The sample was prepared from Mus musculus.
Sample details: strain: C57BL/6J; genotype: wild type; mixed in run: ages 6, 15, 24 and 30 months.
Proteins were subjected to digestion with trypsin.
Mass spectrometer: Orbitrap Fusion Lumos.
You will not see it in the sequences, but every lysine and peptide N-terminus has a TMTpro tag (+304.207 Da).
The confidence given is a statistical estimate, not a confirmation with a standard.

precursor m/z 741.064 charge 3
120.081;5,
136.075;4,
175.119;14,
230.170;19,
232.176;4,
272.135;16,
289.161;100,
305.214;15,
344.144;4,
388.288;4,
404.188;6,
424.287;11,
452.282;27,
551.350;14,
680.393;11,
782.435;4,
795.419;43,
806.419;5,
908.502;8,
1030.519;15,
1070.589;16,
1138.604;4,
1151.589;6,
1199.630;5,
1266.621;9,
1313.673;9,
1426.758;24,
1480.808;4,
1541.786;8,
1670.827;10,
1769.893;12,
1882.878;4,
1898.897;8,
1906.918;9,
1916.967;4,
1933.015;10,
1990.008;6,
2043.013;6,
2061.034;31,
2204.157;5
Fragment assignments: {"y1 +R": 175.119, "y2 +N": 289.161, "y3 +D": 404.188, "y6 +SFK": 1070.589, "y7 +E": 1199.630, "y8 +N": 1313.673, "y9 +L": 1426.758, "y10 +D": 1541.786, "y11 +E": 1670.827, "y12 +V": 1769.893, "b1 +F": 452.282, "b2 +V": 551.350, "b3 +E": 680.393, "b4 +D": 795.419, "b5 +L": 908.502, "b7 +NE": 1151.589, "b11": 1933.015, "y2-NH3": 272.135, "a1": 424.287, "internal VED": 344.144, "internal SFKD": 782.435, "imm. F": 120.081, "cleaved tag": 305.214}
Likeliest peptide: FVEDLNESFKDNR
Assignment confidence: secure, 99%
Mods: only the fixed ones
Molecular formula: C86[13C]14H155N21[15N]4O31
Calculated monoisotopic mass: 2220.1672 Da
Intensity explained: 73%
Backbone bonds with an ion: 10 of 12
Protein match: Protein disulfide-isomerase TMX3 (Tmx3, Q8BXZ1)
Residues: 30-42
Taxon: Mus musculus
Cleavage: one end was not made by the enzyme
Order taken from the database: S8-K10